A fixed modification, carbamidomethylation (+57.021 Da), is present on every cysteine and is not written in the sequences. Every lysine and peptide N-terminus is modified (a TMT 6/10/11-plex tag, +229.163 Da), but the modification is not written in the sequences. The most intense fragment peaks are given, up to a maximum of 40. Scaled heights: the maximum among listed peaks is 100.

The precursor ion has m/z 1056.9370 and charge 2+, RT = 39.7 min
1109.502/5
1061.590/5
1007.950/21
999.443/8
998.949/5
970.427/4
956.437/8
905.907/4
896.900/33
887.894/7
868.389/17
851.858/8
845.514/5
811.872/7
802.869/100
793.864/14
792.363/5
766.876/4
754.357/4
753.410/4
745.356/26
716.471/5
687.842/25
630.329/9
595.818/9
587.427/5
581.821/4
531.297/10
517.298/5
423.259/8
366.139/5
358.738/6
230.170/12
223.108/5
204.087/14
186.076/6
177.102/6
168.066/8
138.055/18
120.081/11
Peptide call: KEESEES(+79.97)DDDMGFG
Conf.: confident
Calculated monoisotopic mass: 2111.8648 Da
Precursor error: -2.5 ppm
Matched intensity: 62%
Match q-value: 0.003
Cleavage: one end was not made by the enzyme
Assigned peaks: b10-H3PO4++ at 802.87, b12-H3PO4++ at 896.90, b9-H3PO4++ at 745.36, b8-H3PO4++ at 687.84, parent-H3PO4++ at 1007.95, b11-H3PO4++ at 868.39, tag ion at 230.17, imm. F at 120.08, b7-H3PO4++ at 630.33, b10++ at 851.86, b1+ at 587.43, b3+ at 845.51, b2+ at 716.47, b5+ at 1061.59, y2+ at 223.11, b13-H3PO4++ at 970.43

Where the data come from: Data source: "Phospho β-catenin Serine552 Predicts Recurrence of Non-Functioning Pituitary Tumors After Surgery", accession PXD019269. This one is from Homo sapiens. Experimental condition: material: pituitary tumour tissue; clinical group: non-functioning pituitary tumour; extract: TiO2 phosphopeptide enrichment; tmt channels: non-invasive/non-recurrent (126), invasive (127, 129), recurrent (130); fraction: bRPLC fraction 8. For digestion, trypsin was used. The mass spectrometer used was LTQ Orbitrap, with HCD as the fragmentation method.